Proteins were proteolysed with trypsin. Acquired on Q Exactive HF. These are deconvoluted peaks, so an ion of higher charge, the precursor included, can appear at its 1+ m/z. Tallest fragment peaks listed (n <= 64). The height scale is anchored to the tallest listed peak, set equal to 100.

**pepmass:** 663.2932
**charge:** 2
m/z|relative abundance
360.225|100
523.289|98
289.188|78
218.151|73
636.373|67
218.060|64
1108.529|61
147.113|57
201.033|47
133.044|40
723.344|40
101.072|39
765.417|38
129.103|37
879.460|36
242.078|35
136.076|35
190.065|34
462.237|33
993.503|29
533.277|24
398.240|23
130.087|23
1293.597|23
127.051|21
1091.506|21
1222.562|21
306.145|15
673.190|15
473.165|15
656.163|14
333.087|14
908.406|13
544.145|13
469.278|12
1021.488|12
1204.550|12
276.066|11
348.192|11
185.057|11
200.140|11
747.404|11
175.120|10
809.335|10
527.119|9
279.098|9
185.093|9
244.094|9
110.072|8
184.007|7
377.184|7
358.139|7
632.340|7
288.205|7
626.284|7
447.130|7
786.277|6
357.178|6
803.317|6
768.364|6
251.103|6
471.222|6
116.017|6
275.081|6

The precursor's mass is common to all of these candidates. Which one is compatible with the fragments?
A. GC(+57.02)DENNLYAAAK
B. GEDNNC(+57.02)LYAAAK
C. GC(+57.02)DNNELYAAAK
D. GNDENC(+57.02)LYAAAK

Option C.

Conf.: 99%
Ion assignments: y1-H2O (129.103); y1-NH3 (130.087); imm. C(cam) (133.044); imm. Y (136.076); y1 (147.113); a2 (190.065); y2-H2O (200.140); b2 (218.060); y2 (218.151); int NE (244.094); int C(+57.02)D (276.066); y3 (289.188); int YAA (306.145); b3 (333.087); int LYA (348.192); int NEL (357.178); int NNE (358.139); y4 (360.225); int YAAA (377.184); b4 (447.130); int NNEL (471.222); int DNNE (473.165); y5 (523.289); b5-NH3 (544.145); y6 (636.373); b6-NH3 (673.190); y7-H2O (747.404); y7 (765.417); b7-NH3 (786.277); y8 (879.460); y9 (993.503); y10-NH3 (1091.506); y10 (1108.529)